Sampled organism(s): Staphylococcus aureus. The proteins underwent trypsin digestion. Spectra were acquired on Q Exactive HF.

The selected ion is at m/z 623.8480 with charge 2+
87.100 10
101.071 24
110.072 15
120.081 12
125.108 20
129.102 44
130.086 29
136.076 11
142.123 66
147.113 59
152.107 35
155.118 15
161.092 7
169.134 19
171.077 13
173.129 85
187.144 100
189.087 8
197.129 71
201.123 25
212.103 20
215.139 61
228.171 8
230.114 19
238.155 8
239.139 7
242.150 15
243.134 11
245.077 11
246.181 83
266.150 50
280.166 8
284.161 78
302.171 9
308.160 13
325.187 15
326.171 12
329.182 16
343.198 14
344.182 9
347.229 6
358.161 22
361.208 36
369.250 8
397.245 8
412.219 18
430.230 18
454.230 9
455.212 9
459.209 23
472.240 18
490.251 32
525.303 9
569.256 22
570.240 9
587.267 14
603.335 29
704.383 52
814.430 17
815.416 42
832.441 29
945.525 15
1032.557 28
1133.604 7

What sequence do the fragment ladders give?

The precursor appears at m/z 623.8480 with charge 2+; its neutral mass is 1245.681 Da.

y-ion series, C-terminus onward, starting at 19.018 (water plus a proton):
y1 147.113: +128.095 = K
y2 246.181: +99.068 = V
y3 361.208: +115.027 = D
y4 490.251: +129.043 = E
y5 603.335: +113.084 = L/I
y6 704.383: +101.048 = T
y7 832.441: +128.058 = Q
y8 945.525: +113.084 = L/I
y9 1032.557: +87.032 = S
y10 1133.604: +101.047 = T
The whole peptide (MH+) lies 113.08 above the last y ion, matching L/I

The b ladder begins at 1.007 (a proton) and is read from the N-terminus:
b2 215.139: +214.132 = possibly L/I + T (order not shown)
b3 302.171: +87.032 = S

The spectrum matches LTSIQTLEDVK, whose calculated mass is 1245.682 Da. The ladders do not distinguish L from I.

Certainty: secure
Labelled peaks: [(187.144, "a2"), (173.129, "int(SI-CO)"), (246.181, "y2"), (284.161, "b3-H2O"), (197.129, "b2-H2O"), (215.139, "b2"), (147.113, "y1"), (704.383, "y6"), (129.102, "y1-H2O"), (815.416, "y7-NH3"), (361.208, "y3"), (490.251, "y4"), (130.086, "y1-NH3"), (603.335, "y5"), (832.441, "y7"), (1032.557, "y9"), (201.123, "int(SI)"), (101.071, "Imm-Q"), (459.209, "int(TLED)"), (358.161, "int(LED)"), (212.103, "int(QT-H2O)"), (230.114, "int(QT)"), (430.230, "int(TSIQ)"), (472.240, "y4-H2O"), (814.430, "y7-H2O"), (329.182, "int(SIQ)"), (242.150, "int(IQ)"), (945.525, "y8"), (343.198, "y3-H2O"), (171.077, "int(TS-H2O)"), (243.134, "int(LE)"), (245.077, "int(ED)"), (344.182, "y3-NH3"), (302.171, "b3"), (525.303, "b5-H2O"), (189.087, "int(TS)"), (228.171, "y2-H2O"), (397.245, "b4-H2O"), (1133.604, "y10"), (161.092, "int(TS-CO)")]